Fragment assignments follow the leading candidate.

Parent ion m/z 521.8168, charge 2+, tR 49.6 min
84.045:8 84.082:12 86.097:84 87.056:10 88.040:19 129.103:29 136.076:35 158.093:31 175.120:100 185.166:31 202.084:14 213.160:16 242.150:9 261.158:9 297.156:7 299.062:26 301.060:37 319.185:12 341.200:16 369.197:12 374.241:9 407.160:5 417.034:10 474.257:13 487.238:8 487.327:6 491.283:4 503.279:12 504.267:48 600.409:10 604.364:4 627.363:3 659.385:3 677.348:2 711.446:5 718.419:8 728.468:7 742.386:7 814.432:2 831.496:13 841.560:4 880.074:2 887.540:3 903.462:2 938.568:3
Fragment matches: 261.158: y2 | 374.241: y3 | 487.327: y4 | 600.409: y5 | 728.468: y6 | 841.560: y7 | 202.084: b2 | 129.103: y1-H2O | 711.446: y6-NH3 | 297.156: b3-H2O | 87.056: a1 | 84.045: imm. Q-NH3 | 84.082: imm. K-NH3 | 86.097: imm. L/I
Rank 1: NSIQIILNK (confident, 99%)
Formula: C46H83N13O14
Precursor mass error: +0.8 ppm
Explained intensity: 30%
Protein: Nucleolar complex protein 2, putative (PF3D7_1340300, Q8IDT3)
Observed mass: 1041.619 Da

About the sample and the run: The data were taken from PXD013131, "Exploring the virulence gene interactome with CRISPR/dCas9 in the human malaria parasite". Sample from Plasmodium falciparum 3D7. Sample conditions: strain: 3D7. Proteins were digested with trypsin. Data were collected with HCD fragmentation on Q Exactive HF-X.